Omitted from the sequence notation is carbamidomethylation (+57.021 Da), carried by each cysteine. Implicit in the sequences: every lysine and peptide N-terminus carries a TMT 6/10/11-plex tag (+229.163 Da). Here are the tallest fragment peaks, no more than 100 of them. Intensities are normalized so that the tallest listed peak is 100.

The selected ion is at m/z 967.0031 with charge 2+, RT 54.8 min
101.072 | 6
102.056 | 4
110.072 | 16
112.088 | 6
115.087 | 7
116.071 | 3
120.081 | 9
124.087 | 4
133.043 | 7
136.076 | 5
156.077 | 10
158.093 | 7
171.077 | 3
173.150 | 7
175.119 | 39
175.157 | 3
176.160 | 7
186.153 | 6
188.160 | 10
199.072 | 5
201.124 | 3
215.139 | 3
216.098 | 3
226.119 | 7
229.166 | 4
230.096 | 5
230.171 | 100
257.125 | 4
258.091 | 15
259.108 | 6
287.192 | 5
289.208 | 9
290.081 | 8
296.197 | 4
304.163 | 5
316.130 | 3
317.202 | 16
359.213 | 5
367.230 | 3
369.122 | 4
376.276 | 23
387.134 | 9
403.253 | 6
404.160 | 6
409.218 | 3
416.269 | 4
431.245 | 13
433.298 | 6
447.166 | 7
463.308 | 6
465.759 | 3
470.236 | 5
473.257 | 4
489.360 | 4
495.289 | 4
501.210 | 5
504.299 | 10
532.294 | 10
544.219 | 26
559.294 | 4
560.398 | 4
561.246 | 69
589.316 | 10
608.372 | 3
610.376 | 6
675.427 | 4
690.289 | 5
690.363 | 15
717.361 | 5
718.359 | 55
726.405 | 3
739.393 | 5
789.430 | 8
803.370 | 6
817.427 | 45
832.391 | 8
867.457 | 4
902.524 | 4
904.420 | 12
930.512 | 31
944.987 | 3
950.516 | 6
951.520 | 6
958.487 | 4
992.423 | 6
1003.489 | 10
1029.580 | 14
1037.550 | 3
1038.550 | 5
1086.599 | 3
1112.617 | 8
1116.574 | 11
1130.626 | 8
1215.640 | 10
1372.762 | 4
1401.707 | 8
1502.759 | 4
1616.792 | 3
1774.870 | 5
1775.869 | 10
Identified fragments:
y1 175.12
y2 304.16
y4 561.25
y5 690.29
y6 803.37
y7 904.42
y8 1003.49
y9 1116.57
y10 1215.64
y12 1401.71
y13 1502.76
y14 1616.79
b1 317.20
b2 431.25
b3 532.29
b4 589.32
b5 718.36
b6 817.43
b7 930.51
b8 1029.58
b9 1130.63
b11 1372.76
y1-NH3 158.09
y3-NH3 447.17
y4-NH3 544.22
b9-H2O 1112.62
a1 289.21
a2 403.25
a3 504.30
a5 690.36
a6 789.43
parent-NH3²⁺ 958.49
internal-VT 201.12
internal-TL 215.14
internal-NT 216.10
internal-PC-CO 230.10
internal-PC 258.09
internal-CE 290.08
internal-EPC-H2O 369.12
internal-EPC 387.13
immonium E 102.06
immonium R-NH3 112.09
immonium C(cam) 133.04
intact tag 230.17
Peptide matches:
1. SNTGEVIVTLEPCER (99%)
Modified residues: only the fixed ones | Formula: C78[13C]4H138N21[15N]O29S | Precursor mass error: +4.7 ppm | Bonds covered: 13 of 14 | From protein: Kinesin-like protein KIF1B (Kif1b, Q60575) | Protein positions: 588-602 | Species: Mus musculus

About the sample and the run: The sample derives from Mus musculus. Sample details: material: skeletal muscle. enzyme=trypsin. What were the spectra measured on? Q Exactive HF.